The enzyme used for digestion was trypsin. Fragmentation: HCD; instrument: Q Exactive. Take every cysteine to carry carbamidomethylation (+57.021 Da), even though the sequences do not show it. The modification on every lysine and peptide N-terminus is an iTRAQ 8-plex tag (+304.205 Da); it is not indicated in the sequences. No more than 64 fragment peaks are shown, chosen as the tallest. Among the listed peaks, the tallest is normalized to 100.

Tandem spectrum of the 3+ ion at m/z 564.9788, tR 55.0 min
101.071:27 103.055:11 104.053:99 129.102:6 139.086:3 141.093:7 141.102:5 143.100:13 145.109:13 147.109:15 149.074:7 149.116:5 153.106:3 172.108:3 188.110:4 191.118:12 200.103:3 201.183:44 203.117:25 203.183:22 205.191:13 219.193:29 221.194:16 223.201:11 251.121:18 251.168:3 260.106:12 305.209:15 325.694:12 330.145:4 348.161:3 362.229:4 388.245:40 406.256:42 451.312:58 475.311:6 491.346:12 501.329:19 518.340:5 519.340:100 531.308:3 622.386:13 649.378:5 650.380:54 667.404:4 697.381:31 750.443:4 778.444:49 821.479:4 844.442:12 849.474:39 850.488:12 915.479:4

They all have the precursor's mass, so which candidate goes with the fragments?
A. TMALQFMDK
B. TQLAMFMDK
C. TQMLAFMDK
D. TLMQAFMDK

D - TLMQAFMDK. b and y ions matched: 5 for A, 5 for B, 7 for C and 9 for D.

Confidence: 99%
Identified fragments: 451.312 [y1+], 697.381 [y3+], 844.442 [y4+], 915.479 [y5+], 406.256 [b1+], 519.340 [b2+], 650.380 [b3+], 778.444 [b4+], 849.474 [b5+], 501.329 [b2-H2O+], 491.346 [a2+], 622.386 [a3+], 750.443 [a4+], 821.479 [a5+], 172.108 [QA-CO internal], 200.103 [QA internal], 260.106 [MQ internal], 101.071 [imm(Q)], 104.053 [imm(M)], 305.209 [intact tag]